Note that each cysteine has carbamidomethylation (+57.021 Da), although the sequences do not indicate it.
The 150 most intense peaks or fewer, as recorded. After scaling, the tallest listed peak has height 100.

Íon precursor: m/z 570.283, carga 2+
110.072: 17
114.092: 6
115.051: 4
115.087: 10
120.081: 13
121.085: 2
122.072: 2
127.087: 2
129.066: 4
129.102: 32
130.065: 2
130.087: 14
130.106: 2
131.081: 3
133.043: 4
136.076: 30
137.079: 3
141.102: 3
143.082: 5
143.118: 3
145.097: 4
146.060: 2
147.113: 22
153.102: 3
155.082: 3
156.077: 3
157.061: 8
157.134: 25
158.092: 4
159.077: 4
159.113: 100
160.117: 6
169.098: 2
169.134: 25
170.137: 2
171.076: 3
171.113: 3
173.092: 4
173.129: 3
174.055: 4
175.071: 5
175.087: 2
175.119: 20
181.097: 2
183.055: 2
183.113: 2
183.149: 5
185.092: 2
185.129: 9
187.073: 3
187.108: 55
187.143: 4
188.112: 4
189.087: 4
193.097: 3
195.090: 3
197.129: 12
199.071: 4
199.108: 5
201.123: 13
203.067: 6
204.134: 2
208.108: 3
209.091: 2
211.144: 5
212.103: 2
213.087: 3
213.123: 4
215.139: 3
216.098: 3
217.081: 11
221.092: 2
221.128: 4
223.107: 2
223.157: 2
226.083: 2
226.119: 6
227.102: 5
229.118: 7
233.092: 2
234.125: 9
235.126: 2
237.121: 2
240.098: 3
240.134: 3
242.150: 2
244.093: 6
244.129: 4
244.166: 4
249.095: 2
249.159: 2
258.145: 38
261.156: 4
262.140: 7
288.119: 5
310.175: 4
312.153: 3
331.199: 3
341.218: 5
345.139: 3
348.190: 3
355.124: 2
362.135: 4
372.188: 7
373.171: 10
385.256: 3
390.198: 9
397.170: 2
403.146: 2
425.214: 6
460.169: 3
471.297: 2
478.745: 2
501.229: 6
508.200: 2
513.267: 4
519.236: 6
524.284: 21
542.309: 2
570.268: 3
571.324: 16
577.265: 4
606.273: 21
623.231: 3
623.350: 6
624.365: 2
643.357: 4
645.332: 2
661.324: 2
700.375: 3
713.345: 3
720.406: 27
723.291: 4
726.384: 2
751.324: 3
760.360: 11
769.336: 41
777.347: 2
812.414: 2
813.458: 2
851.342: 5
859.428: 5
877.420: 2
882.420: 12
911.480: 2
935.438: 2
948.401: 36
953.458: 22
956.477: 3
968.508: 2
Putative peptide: SVAIYSEQDK (prob. 0.99)
Monoisotopic mass: 1138.5506 Da; Cleavages seen: 8 of 9; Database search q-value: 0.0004; Neutral mass: 1138.551 Da; Residues the ladder does not order: S1-V2
Peak labels:
129.102 y1-H2O
130.087 y1-NH3
130.106 y1-H2O isotope
136.076 Imm-Y
137.079 Imm-Y isotope
143.118 VA-CO internal
147.113 y1
157.134 AI-CO internal
159.113 a2
160.117 a2 isotope
169.098 b2-H2O
171.113 VA internal
185.129 AI internal
187.108 b2
188.112 b2 isotope
189.087 SE-CO internal
199.071 SE-H2O internal
216.098 QD-CO internal
217.081 SE internal
240.134 b3-H2O
244.093 QD internal
244.129 y2-H2O
258.145 b3
262.140 y2
345.139 SEQ internal
348.190 AIY internal
372.188 y3-H2O
373.171 y3-NH3
390.198 y3
460.169 SEQD internal
501.229 y4-H2O
508.200 YSEQ internal
519.236 y4
606.273 y5
751.324 y6-H2O
769.336 y6
882.420 y7
953.458 y8

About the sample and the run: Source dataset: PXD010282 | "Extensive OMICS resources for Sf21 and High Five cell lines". Organisms in this study: Spodoptera frugiperda and Trichoplusia ni. The sample: strain: Sf21; material: cells; extract: tryptic peptides, high pH reversed-phase prefractionated; method: MaxQuant Andromeda peak list, HCD FTMS. The protease used was trypsin. These are deconvoluted peaks, so an ion of higher charge, the precursor included, can appear at its 1+ m/z.